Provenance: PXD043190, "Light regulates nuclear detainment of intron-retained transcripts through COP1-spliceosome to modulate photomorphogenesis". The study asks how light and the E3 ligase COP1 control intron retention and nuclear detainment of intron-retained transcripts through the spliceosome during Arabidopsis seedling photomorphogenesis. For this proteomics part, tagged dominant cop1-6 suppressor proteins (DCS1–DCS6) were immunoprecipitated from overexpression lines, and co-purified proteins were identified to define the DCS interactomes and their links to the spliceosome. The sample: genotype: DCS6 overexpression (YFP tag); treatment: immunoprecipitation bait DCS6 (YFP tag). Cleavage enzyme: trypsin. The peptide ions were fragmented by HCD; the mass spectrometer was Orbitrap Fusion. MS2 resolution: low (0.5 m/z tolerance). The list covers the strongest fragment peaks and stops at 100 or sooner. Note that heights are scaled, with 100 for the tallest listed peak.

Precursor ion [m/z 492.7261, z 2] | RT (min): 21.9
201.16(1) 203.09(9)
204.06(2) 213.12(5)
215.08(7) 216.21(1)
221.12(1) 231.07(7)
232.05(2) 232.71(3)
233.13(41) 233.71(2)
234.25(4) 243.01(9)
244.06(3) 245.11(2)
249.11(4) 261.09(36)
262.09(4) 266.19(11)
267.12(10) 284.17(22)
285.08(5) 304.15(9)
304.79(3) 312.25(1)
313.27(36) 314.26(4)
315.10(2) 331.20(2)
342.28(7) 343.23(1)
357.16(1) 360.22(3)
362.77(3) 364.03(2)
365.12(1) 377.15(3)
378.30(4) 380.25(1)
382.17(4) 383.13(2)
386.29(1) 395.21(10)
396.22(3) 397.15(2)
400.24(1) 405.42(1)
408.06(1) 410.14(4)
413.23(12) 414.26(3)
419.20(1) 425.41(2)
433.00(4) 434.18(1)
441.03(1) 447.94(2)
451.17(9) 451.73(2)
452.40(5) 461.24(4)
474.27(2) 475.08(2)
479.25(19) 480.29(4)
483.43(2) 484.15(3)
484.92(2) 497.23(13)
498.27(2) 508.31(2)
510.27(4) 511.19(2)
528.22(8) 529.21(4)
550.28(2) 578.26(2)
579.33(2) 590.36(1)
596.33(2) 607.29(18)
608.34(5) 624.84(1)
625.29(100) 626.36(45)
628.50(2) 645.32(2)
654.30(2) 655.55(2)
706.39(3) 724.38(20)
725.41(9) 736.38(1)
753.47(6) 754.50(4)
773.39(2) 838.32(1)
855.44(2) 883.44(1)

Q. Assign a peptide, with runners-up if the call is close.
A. EMVPDEHK (99%)

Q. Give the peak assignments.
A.
  233.13 a2
  243.01 b2-H2O
  261.09 b2
  266.19 y2-H2O
  284.17 y2
  304.15 y5-H2O++
  313.27 y5++
  360.22 b3
  395.21 y3-H2O
  413.23 y3
  414.26 y3 M+1
  510.27 y4-H2O
  528.22 y4
  529.21 y4 M+1
  607.29 y5-H2O
  625.29 y5
  626.36 y5 M+1
  706.39 y6-H2O
  724.38 y6
  725.41 y6 M+1

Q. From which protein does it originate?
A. Synaptotagmin-1 (SYT1, Q9SKR2), residues 351 to 358 (other genes whose proteins hold it: 3).

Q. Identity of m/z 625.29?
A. The peak at m/z 625.29 belongs to y5, i.e. the last 5 residues (PDEHK), charge 1+.